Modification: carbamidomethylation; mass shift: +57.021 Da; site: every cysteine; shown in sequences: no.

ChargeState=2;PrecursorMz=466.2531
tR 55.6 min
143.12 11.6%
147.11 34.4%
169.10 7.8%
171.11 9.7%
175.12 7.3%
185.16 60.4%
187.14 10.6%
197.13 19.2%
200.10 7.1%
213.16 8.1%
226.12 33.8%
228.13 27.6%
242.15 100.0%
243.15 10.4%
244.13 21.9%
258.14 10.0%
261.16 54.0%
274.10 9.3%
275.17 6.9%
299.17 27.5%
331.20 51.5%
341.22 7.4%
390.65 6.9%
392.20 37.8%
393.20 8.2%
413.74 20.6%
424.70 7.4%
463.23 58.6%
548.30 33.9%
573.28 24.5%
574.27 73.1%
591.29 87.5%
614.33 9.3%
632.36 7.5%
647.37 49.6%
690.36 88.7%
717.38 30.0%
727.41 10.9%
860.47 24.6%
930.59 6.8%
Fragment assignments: y1 147.11, y2 261.16, y4 463.23, y5 591.29, y6 690.36, y8 860.47, b3 242.15, b4 341.22, y2-NH3 244.13, y5-NH3 574.27, internal-GL-CO 143.12, internal-GL 171.11, internal-LV-CO 185.16, internal-QA 200.10, internal-LV 213.16, internal-VQ 228.13, internal-VQA 299.17
Proposed peptide: AGLVQAMNK
ID confidence: confident
Modified residues: none; Chemical formula: C39H70N12O12S; Calculated monoisotopic mass: 930.4957 Da; Precursor mass error: -4.3 ppm; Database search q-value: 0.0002; Stretches of unproven order: G2-L3, A6-M7

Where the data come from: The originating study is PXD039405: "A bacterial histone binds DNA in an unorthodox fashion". Sample conditions: organism: Bdellovibrio bacteriovorus; material: cells; extract: whole cell extract; method: Q Exactive, HCD, 120 min gradient. Protease for the digest: trypsin. Method used for fragmentation: HCD.